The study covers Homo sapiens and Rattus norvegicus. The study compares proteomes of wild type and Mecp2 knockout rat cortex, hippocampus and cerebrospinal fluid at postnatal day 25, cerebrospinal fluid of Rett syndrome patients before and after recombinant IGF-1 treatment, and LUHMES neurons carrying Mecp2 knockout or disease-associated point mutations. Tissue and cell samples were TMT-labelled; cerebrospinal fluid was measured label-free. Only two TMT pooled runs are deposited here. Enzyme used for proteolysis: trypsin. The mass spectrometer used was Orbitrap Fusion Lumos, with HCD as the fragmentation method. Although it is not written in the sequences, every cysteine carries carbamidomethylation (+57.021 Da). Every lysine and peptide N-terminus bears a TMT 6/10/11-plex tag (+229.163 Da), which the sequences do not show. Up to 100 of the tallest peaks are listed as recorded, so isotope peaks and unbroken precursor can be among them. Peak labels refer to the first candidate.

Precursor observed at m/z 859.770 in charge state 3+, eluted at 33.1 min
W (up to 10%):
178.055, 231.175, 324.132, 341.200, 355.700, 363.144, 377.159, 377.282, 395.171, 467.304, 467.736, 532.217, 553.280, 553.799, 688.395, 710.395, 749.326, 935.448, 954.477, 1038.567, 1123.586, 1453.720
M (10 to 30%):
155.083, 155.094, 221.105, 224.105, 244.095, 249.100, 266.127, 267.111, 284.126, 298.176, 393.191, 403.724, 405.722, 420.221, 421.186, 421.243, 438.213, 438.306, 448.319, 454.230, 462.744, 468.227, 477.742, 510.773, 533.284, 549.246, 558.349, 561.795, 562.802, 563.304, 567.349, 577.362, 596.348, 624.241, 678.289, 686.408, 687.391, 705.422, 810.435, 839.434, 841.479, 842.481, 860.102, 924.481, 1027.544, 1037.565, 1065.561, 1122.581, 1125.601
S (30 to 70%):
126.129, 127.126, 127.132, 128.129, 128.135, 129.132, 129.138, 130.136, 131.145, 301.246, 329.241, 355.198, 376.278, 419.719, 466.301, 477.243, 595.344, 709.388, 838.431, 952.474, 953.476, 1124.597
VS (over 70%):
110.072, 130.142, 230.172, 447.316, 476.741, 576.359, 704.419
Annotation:
- 110.072: imm H
- 126.129: reporter ion
- 127.126: reporter ion
- 127.132: reporter ion
- 128.129: reporter ion
- 128.135: reporter ion
- 129.132: reporter ion
- 129.138: reporter ion
- 130.136: reporter ion
- 130.142: reporter ion
- 131.145: reporter ion
- 155.083: internal-PG
- 230.172: cleaved tag
- 231.175: cleaved tag isotope
- 244.095: internal-EN
- 249.100: internal-HE-H2O
- 266.127: internal-HQ
- 267.111: internal-HE
- 284.126: internal-EPG
- 298.176: b3²⁺
- 301.246: a1
- 324.132: internal-GEH
- 329.241: b1
- 355.198: b4²⁺
- 355.700: b4²⁺ isotope
- 376.278: y1
- 377.159: internal-EHQ-H2O
- 377.282: y1 isotope
- 395.171: internal-EHQ
- 419.719: b5²⁺
- 420.221: b5²⁺ isotope
- 421.186: internal-PGEH
- 421.243: y5²⁺
- 438.306: a2
- 447.316: y2
- 448.319: y2 isotope
- 466.301: b2
- 467.304: b2 isotope
- 467.736: b6-H2O²⁺
- 468.227: b6-NH3²⁺
- 476.741: b6²⁺
- 477.243: b6²⁺ isotope
- 477.742: b6²⁺ 2nd isotope
- 533.284: b7²⁺
- 549.246: internal-PGEHQ
- 553.280: b8-NH3²⁺
- 553.799: y8-H2O²⁺
- 558.349: y3-H2O
- 561.795: b8²⁺
- 562.802: y8²⁺
- 563.304: y8²⁺ isotope
- 567.349: a3
- 576.359: y3
- 577.362: y3 isotope
- 595.344: b3
- 596.348: b3 isotope
- 678.289: internal-PGEHQE
- 686.408: y4-H2O
- 687.391: y4-NH3
- 688.395: y4-NH3 isotope
- 704.419: y4
- 705.422: y4 isotope
- 709.388: b4
- 710.395: b4 isotope
- 810.435: a5
- 838.431: b5
- 839.434: b5 isotope
- 841.479: y5
- 842.481: y5 isotope
- 924.481: a6
- 935.448: b6-NH3
- 952.474: b6
- 953.476: b6 isotope
- 954.477: b6 2nd isotope
- 1027.544: y7
- 1037.565: a7
- 1038.567: a7 isotope
- 1065.561: b7
- 1122.581: b8
- 1123.586: b8 isotope
- 1124.597: y8
- 1125.601: y8 isotope
- 1453.720: b11
Putative peptide: VHENENIGTTEPGEHQEAK
Reliability: near certain
Chemical formula: C103[13C]8H175N29[15N]2O39
Calculated monoisotopic mass: 2576.2873 Da
Share of listed intensity explained: 92%
Backbone bonds with an ion: 15 of 18
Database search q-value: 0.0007
From protein: SPARC-like protein 1 (SPARCL1, Q14515)
Protein's organism: Homo sapiens
Measured neutral mass: 2576.288 Da
Order taken from the database: T9-E11, G13-E14